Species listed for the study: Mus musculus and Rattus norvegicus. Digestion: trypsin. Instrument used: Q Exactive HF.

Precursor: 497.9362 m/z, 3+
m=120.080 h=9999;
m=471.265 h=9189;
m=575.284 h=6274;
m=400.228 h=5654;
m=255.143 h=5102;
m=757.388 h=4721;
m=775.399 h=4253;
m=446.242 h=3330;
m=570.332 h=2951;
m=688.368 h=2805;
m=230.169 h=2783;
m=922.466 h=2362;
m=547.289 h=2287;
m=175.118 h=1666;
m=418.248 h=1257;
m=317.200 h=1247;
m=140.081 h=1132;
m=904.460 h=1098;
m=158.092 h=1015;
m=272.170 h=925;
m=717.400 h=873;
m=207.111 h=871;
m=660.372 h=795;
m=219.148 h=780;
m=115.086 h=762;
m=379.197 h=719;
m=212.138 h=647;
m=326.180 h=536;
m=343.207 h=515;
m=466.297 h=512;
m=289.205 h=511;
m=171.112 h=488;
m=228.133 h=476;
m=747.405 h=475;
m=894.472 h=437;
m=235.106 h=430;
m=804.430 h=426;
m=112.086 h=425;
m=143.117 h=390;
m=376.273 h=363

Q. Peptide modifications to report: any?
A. Yes. Modification(s): a TMT 6/10/11-plex tag on the N-terminus.

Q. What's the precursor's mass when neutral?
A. It is 1490.787 Da, since (m/z − 1.00728) × 3 gives that value.

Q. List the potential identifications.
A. (tmt)-SEELSFVAGAPR 0.99

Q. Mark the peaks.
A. 112.086 = imm R-NH3, 120.080 = imm F, 143.117 = VA-CO internal, 158.092 = y1-NH3, 171.112 = VA internal, 175.118 = y1, 207.111 = SF-CO internal, 228.133 = VAG internal, 230.169 = tag ion, 235.106 = SF internal, 255.143 = y2-NH3, 272.170 = y2, 289.205 = a1, 317.200 = b1, 326.180 = y3-NH3, 343.207 = y3, 400.228 = y4, 418.248 = a2, 446.242 = b2, 471.265 = y5, 547.289 = a3, 570.332 = y6, 575.284 = b3, 660.372 = a4, 688.368 = b4, 717.400 = y7, 747.405 = a5, 757.388 = b5-H2O, 775.399 = b5, 804.430 = y8, 894.472 = a6, 904.460 = b6-H2O, 922.466 = b6

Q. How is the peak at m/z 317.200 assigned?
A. m/z 317.200 corresponds to b1, i.e. the first residue (S), charge 1+.

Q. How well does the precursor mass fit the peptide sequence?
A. m/z calculated: 497.9383. Resulting error: -4.3 ppm.

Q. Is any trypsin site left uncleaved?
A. Missed cleavages: none.